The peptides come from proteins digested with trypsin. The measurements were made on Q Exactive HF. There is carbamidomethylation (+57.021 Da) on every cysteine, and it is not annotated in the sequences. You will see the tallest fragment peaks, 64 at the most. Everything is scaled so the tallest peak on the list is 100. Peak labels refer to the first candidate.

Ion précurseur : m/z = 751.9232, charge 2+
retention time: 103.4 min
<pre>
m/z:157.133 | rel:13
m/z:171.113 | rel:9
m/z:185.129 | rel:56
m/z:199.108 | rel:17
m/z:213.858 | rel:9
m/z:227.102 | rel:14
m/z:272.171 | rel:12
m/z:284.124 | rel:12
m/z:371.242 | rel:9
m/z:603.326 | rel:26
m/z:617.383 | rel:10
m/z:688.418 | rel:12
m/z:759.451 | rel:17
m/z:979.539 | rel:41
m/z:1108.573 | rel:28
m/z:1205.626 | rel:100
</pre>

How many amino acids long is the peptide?
The peptide has 14 residues.

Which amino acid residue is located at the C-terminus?
Arginine, i.e. R.

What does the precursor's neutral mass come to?
1501.832 Da, found by subtracting 1.00728 from the m/z and multiplying the difference by 2.

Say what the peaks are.
272.171 y2 +PR, 371.242 y3 +V, 617.383 y5 +FV, 688.418 y6 +A, 759.451 y7 +A, 979.539 y9 +GY, 1108.573 y10 +E, 1205.626 y11 +P, 603.326 y11(2+), 185.129 b2 +IA, 157.133 a2, 199.108 int PE-28, 227.102 int PE, 284.124 int PEG

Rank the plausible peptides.
IALPEGYAAFVVPR
Assignment confidence: high, 99%